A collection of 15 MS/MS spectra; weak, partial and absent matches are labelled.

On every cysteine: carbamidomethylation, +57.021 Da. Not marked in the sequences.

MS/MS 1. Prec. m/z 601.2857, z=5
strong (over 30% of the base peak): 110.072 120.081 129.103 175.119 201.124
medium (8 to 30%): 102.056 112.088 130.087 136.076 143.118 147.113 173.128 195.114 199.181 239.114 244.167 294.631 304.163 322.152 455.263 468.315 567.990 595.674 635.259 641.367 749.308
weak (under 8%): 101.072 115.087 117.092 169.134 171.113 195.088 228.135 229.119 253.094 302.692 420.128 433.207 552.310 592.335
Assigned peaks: [(110.072, "H immonium"), (175.119, "y1"), (239.114, "b2"), (102.056, "E immonium"), (635.259, "y5"), (749.308, "y6"), (112.088, "R-NH3 immonium"), (304.163, "y2"), (322.152, "b3-H3PO4"), (433.207, "y3"), (420.128, "b3"), (101.072, "Q immonium")]
Sequences that fit:
#1 THT[+79.9663]PVDATQAHAGQKPPPPQINSDEER as its M+1 isotope (prob. 75%)
Observed mass: 3001.392 Da (M+1 peak)

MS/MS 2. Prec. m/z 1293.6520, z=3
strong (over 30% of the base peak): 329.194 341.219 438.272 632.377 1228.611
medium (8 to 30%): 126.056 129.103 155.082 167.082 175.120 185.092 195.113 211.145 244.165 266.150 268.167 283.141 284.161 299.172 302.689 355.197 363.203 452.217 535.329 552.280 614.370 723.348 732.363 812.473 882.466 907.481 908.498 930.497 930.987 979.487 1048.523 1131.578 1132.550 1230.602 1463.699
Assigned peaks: [(632.377, "y6"), (438.272, "y4"), (341.219, "y3"), (266.150, "int. PPA"), (283.141, "int. PGQ"), (979.487, "y19++"), (535.329, "y5"), (284.161, "int. PSV"), (930.497, "y19-H3PO4++"), (355.197, "int. PSVA"), (552.280, "b6-H2O"), (244.165, "y2"), (1048.523, "b11-NH3"), (195.113, "int. PP"), (211.145, "int. PL"), (185.092, "int. PS"), (363.203, "int. PPPA"), (155.082, "int. PG"), (167.082, "int. PS-H2O"), (129.103, "y1-H2O"), (812.473, "y8-H3PO4"), (268.167, "y5++")]
Sequences that fit:
#1 NTPSVAPLTSPFPGQPGIASPPPAGPFQQGAPT[+79.9663]PPPPPK as its M+2 isotope (prob. 55%)
Observed mass: 3877.934 Da (M+2 peak)

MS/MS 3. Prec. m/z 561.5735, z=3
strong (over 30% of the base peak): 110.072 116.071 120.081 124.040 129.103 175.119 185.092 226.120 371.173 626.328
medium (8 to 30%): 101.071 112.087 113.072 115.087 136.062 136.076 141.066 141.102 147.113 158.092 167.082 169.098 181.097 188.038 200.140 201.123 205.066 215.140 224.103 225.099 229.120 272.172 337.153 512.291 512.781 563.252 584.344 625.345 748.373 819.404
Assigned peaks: nothing assigned
Sequences that fit: unidentified
Observed mass: 1681.699 Da

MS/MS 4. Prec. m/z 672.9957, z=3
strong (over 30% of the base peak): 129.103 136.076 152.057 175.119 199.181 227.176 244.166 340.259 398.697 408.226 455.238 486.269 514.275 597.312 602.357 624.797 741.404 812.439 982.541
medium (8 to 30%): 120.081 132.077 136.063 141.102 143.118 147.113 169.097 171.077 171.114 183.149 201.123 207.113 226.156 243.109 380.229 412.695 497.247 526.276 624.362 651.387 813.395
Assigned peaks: [(514.275, "y4"), (175.119, "y1"), (812.439, "y7"), (741.404, "y6"), (982.541, "y9"), (169.097, "b2"), (141.102, "a2"), (497.247, "y4-NH3")]
Sequences that fit:
#1 PATTESAS[+79.9663]PIGIANLPNQR (prob. 60%)
#2 PATTES[+79.9663]ASPIGIANLPNQR (prob. 15%)
#3 PAT[+79.9663]TESASPIGIANLPNQR (prob. 10%)
#4 PATT[+79.9663]ESASPIGIANLPNQR (prob. 5%)
Observed mass: 2015.965 Da

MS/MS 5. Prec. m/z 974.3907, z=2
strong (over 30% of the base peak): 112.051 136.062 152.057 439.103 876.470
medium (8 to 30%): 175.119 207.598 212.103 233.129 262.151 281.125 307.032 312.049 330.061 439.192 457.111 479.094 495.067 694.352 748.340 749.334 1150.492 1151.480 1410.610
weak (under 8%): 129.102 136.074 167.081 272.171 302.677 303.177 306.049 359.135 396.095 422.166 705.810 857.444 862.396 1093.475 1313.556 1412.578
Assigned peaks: [(748.340, "y7"), (1150.492, "y12"), (1410.610, "y14"), (175.119, "y1"), (262.151, "y2"), (439.192, "b5-H3PO4"), (1313.556, "y13"), (136.074, "Y immonium"), (705.810, "y14++"), (1093.475, "y11")]
Sequences that fit:
#1 SAS[+79.9663]PNPYGGSSNPGSMNSR as its M+1 isotope (prob. 60%)
#2 S[+79.9663]ASPNPYGGSSNPGSMNSR as its M+1 isotope (prob. 30%)
Observed mass: 1946.767 Da (M+1 peak)

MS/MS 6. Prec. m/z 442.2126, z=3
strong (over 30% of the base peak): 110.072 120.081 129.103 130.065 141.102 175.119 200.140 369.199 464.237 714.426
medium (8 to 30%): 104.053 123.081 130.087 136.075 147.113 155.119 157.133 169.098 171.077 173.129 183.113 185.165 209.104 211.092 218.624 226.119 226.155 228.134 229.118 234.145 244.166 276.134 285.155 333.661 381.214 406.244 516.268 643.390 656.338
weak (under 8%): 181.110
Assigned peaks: [(120.081, "F immonium"), (110.072, "H immonium"), (175.119, "y1"), (369.199, "y3"), (516.268, "y4"), (169.098, "b2-NH3")]
Sequences that fit:
#1 KGNES[+79.9663]VLFGHR as its M+1 isotope (prob. 40%)
#2 CGDIGYSTQVPK (prob. 10%)
Observed mass: 1323.616 Da (M+1 peak)

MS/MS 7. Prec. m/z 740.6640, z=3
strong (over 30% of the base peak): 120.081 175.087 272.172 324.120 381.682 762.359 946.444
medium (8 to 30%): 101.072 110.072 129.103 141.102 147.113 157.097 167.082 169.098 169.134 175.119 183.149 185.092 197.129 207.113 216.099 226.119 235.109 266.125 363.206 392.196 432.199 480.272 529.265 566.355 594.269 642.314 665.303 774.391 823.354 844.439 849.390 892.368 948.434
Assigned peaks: [(120.081, "F immonium"), (946.444, "y10"), (762.359, "y8"), (381.682, "y8++"), (175.119, "y1"), (266.125, "b2"), (207.113, "int. SF-CO"), (101.072, "Q immonium"), (594.269, "y6"), (432.199, "b4-H3PO4"), (197.129, "int. PV"), (157.097, "int. PS-CO"), (226.119, "int. QP"), (169.098, "int. PA"), (141.102, "int. PA-CO"), (235.109, "int. SF"), (892.368, "b8-H2O"), (169.134, "int. PV-CO"), (216.099, "int. SQ"), (185.092, "int. PS"), (823.354, "b7"), (110.072, "H immonium"), (849.390, "y9"), (665.303, "y7"), (167.082, "int. PS-H2O")]
Sequences that fit:
#1 HQPS[+79.9663]PPVSFSQPSPAGSMGSR as its M+2 isotope (prob. 90%)
PTMs: phosphorylation on S4
Share of listed intensity explained: 63%
Backbone bonds with an ion: 8 of 20
Observed mass: 2218.970 Da (M+2 peak)
Stretches of unproven order: H1-Q2, P3-V7, S8-Q11, G16-S20

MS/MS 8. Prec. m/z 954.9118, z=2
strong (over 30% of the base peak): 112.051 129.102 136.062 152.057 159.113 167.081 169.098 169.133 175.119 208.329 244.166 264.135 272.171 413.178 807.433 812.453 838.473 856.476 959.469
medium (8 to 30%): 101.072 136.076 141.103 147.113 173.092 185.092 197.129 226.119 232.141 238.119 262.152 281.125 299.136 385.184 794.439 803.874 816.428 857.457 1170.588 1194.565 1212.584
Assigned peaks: [(175.119, "y1"), (959.469, "y8"), (169.098, "b2-H2O"), (159.113, "a2"), (262.152, "y2"), (1212.584, "y11-H3PO4"), (101.072, "Q immonium")]
Sequences that fit:
#1 SVPSNNPSS[+79.9663]PTQSHFSR (prob. 60%)
#2 S[+79.9663]VPSNNPSSPTQSHFSR (prob. 10%)
#3 SVPSNNPS[+79.9663]SPTQSHFSR (prob. 10%)
Observed mass: 1907.809 Da

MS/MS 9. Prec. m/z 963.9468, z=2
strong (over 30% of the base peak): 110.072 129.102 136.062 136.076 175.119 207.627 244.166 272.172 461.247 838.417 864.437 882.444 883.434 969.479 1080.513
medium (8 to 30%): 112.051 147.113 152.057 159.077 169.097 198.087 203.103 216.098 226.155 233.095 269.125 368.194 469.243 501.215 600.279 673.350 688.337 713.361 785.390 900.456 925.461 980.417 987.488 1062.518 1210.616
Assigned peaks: [(882.444, "y10-H3PO4"), (175.119, "y1"), (969.479, "y11-H3PO4"), (461.247, "y5"), (600.279, "b7-H2O"), (688.337, "y8-H3PO4"), (1210.616, "y13-H3PO4"), (980.417, "y10"), (785.390, "y9-H3PO4"), (501.215, "b6-H2O"), (713.361, "b8-H2O"), (233.095, "b2"), (198.087, "int. GTG-H2O"), (216.098, "int. GTG")]
Sequences that fit:
#1 MTAGTGVLQSPPGTS[+79.9663]AGASR as its M+1 isotope (prob. 70%)
#2 MTAGTGVLQSPPGT[+79.9663]SAGASR as its M+1 isotope (prob. 10%)
#3 MTAGTGVLQSPPGTSAGAS[+79.9663]R as its M+1 isotope (prob. 5%)
Observed mass: 1925.879 Da (M+1 peak)

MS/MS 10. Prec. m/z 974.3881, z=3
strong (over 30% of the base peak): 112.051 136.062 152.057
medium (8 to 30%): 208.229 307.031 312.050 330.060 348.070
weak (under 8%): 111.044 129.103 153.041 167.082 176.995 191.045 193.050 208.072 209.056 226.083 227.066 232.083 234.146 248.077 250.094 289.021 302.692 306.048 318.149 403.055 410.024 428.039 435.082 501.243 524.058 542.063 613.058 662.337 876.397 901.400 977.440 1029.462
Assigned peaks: [(901.400, "b9"), (662.337, "y6"), (1029.462, "b10"), (129.103, "y1-H2O"), (234.146, "y2"), (501.243, "b5"), (977.440, "y9")]
Sequences that fit:
#1 ADSARPSTDQPS[+79.9663]PENT[+79.9663]EDEAPTTESK as its M+1 isotope (prob. 55%)
Observed mass: 2920.142 Da (M+1 peak)

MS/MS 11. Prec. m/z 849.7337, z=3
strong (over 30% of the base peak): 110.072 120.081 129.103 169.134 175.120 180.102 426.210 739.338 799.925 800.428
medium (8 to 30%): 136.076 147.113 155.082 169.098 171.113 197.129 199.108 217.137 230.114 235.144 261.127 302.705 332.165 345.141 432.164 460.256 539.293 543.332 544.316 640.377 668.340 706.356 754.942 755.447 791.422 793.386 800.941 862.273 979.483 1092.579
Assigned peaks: [(175.120, "y1"), (136.076, "Y immonium"), (197.129, "b2-H2O"), (755.447, "y14++ isotope"), (754.942, "y14++"), (539.293, "b6-H3PO4"), (640.377, "y6"), (543.332, "y5")]
Sequences that fit:
#1 LTGTS[+79.9663]PM[+15.9949]SS[+79.9663]PIRPGYGKPSPLAR as its M+1 isotope (prob. 15%)
#2 LT[+79.9663]GTS[+79.9663]PM[+15.9949]SSPIRPGYGKPSPLAR as its M+1 isotope (prob. 15%)
#3 LT[+79.9663]GTSPM[+15.9949]SS[+79.9663]PIRPGYGKPSPLAR as its M+1 isotope (prob. 10%)
Observed mass: 2546.179 Da (M+1 peak)

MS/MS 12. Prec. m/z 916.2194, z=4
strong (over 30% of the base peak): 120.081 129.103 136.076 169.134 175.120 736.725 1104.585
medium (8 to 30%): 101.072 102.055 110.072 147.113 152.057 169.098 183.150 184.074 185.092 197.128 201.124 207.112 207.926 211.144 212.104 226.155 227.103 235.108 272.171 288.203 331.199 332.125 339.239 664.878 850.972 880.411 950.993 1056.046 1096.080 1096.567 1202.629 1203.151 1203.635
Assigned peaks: [(736.725, "y20+++"), (1104.585, "y20++"), (136.076, "Y immonium"), (175.120, "y1"), (101.072, "Q immonium"), (1056.046, "y19++"), (1096.080, "y20-NH3++"), (950.993, "y17++"), (339.239, "b3"), (664.878, "y11++"), (272.171, "y2"), (226.155, "b2"), (102.055, "E immonium"), (1202.629, "y22++")]
Sequences that fit:
#1 KPLPVS[+79.9663]PAEQEPVPPLNSGAQDYNQILAPTRPR as its M+2 isotope (prob. 85%)
PTMs: phosphorylation on S6
Share of listed intensity explained: 41%
Backbone bonds with an ion: 9 of 32
Observed mass: 3660.848 Da (M+2 peak)
Stretches of unproven order: K1-P2, P4-E11, P12-V13, P15-L16, N17-D22, Y23-R31

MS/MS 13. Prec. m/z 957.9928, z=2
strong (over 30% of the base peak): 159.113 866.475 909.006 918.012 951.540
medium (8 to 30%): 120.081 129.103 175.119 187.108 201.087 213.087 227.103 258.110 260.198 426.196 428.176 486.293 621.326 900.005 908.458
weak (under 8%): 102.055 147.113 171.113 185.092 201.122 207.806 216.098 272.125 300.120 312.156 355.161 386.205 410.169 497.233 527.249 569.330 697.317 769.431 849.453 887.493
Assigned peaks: [(909.006, "precursor-H3PO4++"), (866.475, "y8"), (951.540, "b9-H3PO4"), (175.119, "y1"), (102.055, "E immonium"), (201.122, "int. SI"), (849.453, "y8-NH3"), (386.205, "b4"), (769.431, "y7")]
Sequences that fit:
#1 ALNSIVRQS[+79.9663]PPPITGER (prob. 85%)
PTMs: phosphorylation on S9
Share of listed intensity explained: 44%
Backbone bonds with an ion: 4 of 16
Observed mass: 1913.971 Da
Stretches of unproven order: A1-S4, I5-S9, P11-E16

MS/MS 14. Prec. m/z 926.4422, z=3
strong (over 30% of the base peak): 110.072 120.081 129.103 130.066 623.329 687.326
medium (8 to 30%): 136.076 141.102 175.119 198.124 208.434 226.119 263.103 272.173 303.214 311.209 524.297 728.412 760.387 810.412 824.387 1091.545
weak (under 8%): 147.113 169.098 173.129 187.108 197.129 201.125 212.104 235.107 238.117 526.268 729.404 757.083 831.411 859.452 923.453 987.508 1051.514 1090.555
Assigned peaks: [(110.072, "H immonium"), (687.326, "y6"), (623.329, "y6-CH4SO"), (175.119, "y1"), (824.387, "y7"), (760.387, "y7-CH4SO"), (272.173, "y2"), (187.108, "b2"), (987.508, "y10-CH4SO"), (923.453, "y8"), (526.268, "y10++"), (1051.514, "y10"), (859.452, "y8-CH4SO"), (169.098, "b2-H2O")]
Sequences that fit:
#1 VSSKIDVS[+79.9663]DKTEELNGAVHPGM[+15.9949]NPR as its M+1 isotope (prob. 35%)
#2 VSS[+79.9663]KIDVSDKTEELNGAVHPGM[+15.9949]NPR as its M+1 isotope (prob. 25%)
#3 VSSKIDVSDKT[+79.9663]EELNGAVHPGM[+15.9949]NPR as its M+1 isotope (prob. 20%)
#4 VS[+79.9663]SKIDVSDKTEELNGAVHPGM[+15.9949]NPR as its M+1 isotope (prob. 10%)
Observed mass: 2776.305 Da (M+1 peak)

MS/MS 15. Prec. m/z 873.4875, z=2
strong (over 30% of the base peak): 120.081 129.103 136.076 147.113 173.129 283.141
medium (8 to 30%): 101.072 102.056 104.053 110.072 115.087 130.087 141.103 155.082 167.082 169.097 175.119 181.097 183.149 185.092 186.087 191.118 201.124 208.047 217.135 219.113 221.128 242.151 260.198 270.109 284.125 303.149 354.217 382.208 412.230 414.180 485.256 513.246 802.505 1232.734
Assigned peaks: [(129.103, "y1-H2O"), (283.141, "int. PGQ"), (147.113, "y1"), (136.076, "Y immonium"), (414.180, "b4"), (130.087, "y1-NH3"), (101.072, "Q immonium"), (104.053, "M immonium"), (382.208, "int. PGQV"), (485.256, "a5"), (260.198, "y2"), (802.505, "y8"), (1232.734, "y12"), (513.246, "b5")]
Sequences that fit:
#1 MPGQVGPYLGLTSALLK as its M+1 isotope (prob. 85%)
PTMs: none
Share of listed intensity explained: 43%
Backbone bonds with an ion: 5 of 16
Observed mass: 1744.960 Da (M+1 peak)
Stretches of unproven order: M1-Q4, G6-L9, G10-L15

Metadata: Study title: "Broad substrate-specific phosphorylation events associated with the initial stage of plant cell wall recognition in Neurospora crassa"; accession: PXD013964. The sample analysed here came from Neurospora crassa. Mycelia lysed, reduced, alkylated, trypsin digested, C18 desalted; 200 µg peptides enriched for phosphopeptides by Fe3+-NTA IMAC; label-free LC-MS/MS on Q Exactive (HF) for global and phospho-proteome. enzyme=trypsin.